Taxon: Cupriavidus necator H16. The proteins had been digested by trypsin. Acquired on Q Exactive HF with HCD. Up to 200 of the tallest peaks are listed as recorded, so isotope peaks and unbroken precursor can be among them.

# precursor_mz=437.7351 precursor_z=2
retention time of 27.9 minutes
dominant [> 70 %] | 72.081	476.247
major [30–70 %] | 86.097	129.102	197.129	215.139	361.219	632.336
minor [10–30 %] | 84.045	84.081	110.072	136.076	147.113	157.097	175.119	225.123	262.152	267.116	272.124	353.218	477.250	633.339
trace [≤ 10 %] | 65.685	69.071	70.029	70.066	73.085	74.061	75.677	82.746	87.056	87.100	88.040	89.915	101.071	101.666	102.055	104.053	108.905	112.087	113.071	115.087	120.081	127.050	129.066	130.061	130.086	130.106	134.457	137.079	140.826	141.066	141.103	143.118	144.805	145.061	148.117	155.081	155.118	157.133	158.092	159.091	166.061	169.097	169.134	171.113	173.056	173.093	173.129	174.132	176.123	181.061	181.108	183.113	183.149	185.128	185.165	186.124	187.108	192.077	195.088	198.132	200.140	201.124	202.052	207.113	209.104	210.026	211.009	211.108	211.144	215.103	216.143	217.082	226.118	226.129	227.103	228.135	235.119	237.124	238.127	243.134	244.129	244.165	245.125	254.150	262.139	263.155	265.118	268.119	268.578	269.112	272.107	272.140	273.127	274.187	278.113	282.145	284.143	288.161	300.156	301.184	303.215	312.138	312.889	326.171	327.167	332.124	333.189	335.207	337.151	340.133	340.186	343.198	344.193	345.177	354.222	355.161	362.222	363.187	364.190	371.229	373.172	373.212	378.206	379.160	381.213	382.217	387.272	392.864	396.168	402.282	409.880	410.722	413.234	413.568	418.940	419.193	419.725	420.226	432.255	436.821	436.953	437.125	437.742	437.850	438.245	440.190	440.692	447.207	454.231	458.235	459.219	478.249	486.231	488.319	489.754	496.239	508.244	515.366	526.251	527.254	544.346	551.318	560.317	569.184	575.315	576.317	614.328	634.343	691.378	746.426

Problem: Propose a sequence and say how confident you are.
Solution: ELGVDVSR
ID confidence: 0.99

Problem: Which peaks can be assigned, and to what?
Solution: 175.119 [y1]; 262.152 [y2]; 361.219 [y3]; 476.247 [y4]; 575.315 [y5]; 288.161 [y5^2]; 632.336 [y6]; 373.212 [y7^2]; 243.134 [b2]; 300.156 [b3]; 158.092 [y1-17]; 245.125 [y2-17]; 344.193 [y3-17]; 458.235 [y4-18]; 459.219 [y4-17]; 614.328 [y6-18]; 225.123 [b2-18]; 282.145 [b3-18]; 381.213 [b4-18]; 496.239 [b5-18]; 102.055 [a1]; 215.139 [a2]; 129.102 [int(GV-28)]; 143.118 [int(LG-28)]; 157.097 [int(GV)]; 169.097 [int(VS-18)]; 171.113 [int(LG)]; 187.108 [int(VS)]; 215.103 [int(VD)]; 272.124 [int(GVD)]; 72.081 [immonium V]; 84.045 [immonium E-18]; 86.097 [immonium L/I]; 88.040 [immonium D]; 112.087 [immonium R-17]; 73.085 [immonium V+i]; 87.100 [immonium L/I+i]; 130.106 [int(GV-28)+i]; 176.123 [y1+i]; 216.143 [a2+i]; 226.129 [b2-18+i]; 263.155 [y2+i]; 273.127 [int(GVD)+i]; 362.222 [y3+i]; 382.217 [b4-18+i]; 477.250 [y4+i]; 478.249 [y4+2i]; 576.317 [y5+i]; 633.339 [y6+i]; 634.343 [y6+2i]

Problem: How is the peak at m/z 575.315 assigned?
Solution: m/z 575.315 corresponds to y5, i.e. the last 5 residues (VDVSR), charge 1+.

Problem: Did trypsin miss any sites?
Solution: None present.